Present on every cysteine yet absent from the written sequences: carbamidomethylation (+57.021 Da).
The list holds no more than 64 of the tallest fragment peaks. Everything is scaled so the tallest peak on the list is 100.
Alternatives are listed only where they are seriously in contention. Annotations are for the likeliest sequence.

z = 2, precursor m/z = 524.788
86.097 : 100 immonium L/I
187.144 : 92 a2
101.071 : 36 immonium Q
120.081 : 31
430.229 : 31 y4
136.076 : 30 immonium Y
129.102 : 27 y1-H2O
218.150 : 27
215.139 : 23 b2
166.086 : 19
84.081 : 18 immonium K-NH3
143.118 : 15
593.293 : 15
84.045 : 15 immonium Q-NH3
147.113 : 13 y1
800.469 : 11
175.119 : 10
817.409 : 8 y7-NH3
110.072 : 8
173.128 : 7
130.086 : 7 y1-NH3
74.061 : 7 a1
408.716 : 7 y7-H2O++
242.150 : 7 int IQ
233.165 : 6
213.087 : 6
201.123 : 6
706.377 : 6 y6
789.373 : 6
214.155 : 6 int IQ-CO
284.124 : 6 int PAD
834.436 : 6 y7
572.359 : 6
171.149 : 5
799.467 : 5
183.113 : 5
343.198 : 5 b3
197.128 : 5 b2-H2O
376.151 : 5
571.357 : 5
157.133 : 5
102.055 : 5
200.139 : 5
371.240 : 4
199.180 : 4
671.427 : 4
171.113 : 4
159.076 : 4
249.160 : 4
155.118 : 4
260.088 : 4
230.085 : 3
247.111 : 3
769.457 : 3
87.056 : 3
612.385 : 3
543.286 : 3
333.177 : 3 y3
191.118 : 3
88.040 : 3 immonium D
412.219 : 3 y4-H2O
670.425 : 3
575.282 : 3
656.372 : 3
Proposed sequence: TIQYLPADK
Confidence: 75%
Also possible: TIQLYPADK (confidence 10%); TIQYLPDAK (confidence 10%)

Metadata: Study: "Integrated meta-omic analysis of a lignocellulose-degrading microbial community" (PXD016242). Enzyme used for proteolysis: trypsin. Fragment spectra were generated by HCD and measured on Q Exactive.